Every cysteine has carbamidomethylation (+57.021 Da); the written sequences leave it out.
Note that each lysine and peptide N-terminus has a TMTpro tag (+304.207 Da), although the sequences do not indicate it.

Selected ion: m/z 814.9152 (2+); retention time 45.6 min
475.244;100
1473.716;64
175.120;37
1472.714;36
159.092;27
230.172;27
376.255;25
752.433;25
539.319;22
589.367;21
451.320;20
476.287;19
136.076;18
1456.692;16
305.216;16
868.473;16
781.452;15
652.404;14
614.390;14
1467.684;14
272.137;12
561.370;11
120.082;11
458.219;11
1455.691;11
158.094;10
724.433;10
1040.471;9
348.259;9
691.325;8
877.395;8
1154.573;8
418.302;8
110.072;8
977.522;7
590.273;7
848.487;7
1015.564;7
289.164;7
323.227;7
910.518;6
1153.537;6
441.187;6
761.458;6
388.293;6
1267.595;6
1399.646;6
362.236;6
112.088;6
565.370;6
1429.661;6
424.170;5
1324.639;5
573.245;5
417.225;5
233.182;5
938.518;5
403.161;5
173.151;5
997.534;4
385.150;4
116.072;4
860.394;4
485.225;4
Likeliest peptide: GNLYWTDWNR (almost certain, 99%)
Modifications: only the fixed ones
Molecular formula: C69[13C]7H106N18[15N]2O20
Precursor mass error: +5.6 ppm
Explained intensity: 49%
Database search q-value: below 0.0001
Measured neutral mass: 1627.816 Da
Residues whose order the peaks leave open: none
Peaks accounted for:
112.088: imm R-NH3
136.076: imm Y
158.094: y1-NH3
159.092: imm W
175.120: y1
272.137: y2-NH3
289.164: y2
305.216: intact tag
362.236: b1
385.150: internal WTD-H2O
403.161: internal WTD
458.219: y3-NH3
475.244: y3
476.287: b2
561.370: a3
573.245: y4-NH3
589.367: b3
590.273: y4
691.325: y5
724.433: a4
752.433: b4
877.395: y6
910.518: a5
938.518: b5
1040.471: y7
1153.537: y8
1154.573: b7
1267.595: y9
Probably mixed in: AYLESFYK (2+), giving y1 451.320, b2 539.319, y2 614.390, b3 652.404, y3 761.458, b4 781.452, y4 848.487

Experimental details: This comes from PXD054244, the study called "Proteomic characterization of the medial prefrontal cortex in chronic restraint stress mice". Material from Mus musculus was analysed. The sample: material: medial prefrontal cortex. The protease here was trypsin. Measured on Orbitrap Fusion Lumos.